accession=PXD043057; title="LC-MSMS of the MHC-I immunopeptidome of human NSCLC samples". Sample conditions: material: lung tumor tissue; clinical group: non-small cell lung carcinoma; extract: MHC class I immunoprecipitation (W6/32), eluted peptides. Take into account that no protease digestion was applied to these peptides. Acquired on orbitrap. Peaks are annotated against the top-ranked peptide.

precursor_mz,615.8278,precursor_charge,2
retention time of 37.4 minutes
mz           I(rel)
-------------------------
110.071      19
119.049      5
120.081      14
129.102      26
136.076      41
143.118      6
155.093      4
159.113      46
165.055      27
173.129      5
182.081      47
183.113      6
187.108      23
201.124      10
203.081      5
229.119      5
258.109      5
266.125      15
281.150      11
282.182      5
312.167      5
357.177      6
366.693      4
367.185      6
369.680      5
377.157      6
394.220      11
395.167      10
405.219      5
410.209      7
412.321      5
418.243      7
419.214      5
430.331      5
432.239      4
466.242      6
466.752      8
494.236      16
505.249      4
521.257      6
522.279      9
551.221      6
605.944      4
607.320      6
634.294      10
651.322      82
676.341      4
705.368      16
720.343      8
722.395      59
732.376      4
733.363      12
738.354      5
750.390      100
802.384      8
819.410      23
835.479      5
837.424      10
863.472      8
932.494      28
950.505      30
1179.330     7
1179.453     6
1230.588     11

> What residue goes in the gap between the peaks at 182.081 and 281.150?
Measured gap 99.069 versus residue mass 99.068: a match to valine (V).

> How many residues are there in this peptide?
The peptide is 10 residues long.

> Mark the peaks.
- immonium H, 110.071
- immonium Y, 136.076
- int SV-CO, 159.113
- int IS-CO, 173.129
- y1, 182.081
- int IS-H2O, 183.113
- int SV, 187.108
- int IS, 201.124
- int EV, 229.119
- int QE, 258.109
- int QH, 266.125
- y2, 281.150
- int QEV, 357.177
- b6-H2O++, 366.693
- b6-NH3++, 367.185
- int HQE-H2O, 377.157
- b3, 394.220
- int HQE, 395.167
- b7++, 432.239
- b8-H2O++, 466.752
- int HQEV, 494.236
- b4-NH3, 505.249
- b4, 522.279
- parent-NH3++, 607.320
- b5-NH3, 634.294
- b5, 651.322
- a6, 722.395
- b6-H2O, 732.376
- b6-NH3, 733.363
- b6, 750.390
- a7, 835.479
- b7, 863.472
- b8-H2O, 932.494
- b8, 950.505

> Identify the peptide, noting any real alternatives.
KQHQEVISVY
Chance of being right: 0.99

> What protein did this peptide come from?
Ankycorbin (RAI14, Q9P0K7), residues 937 to 946.

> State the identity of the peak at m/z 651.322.
Peak m/z 651.322 -> b5: the first 5 residues (KQHQE), charge 1+.

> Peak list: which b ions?
b3, b4, b5, b6, b7 and b8.

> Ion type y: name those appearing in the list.
y1 and y2.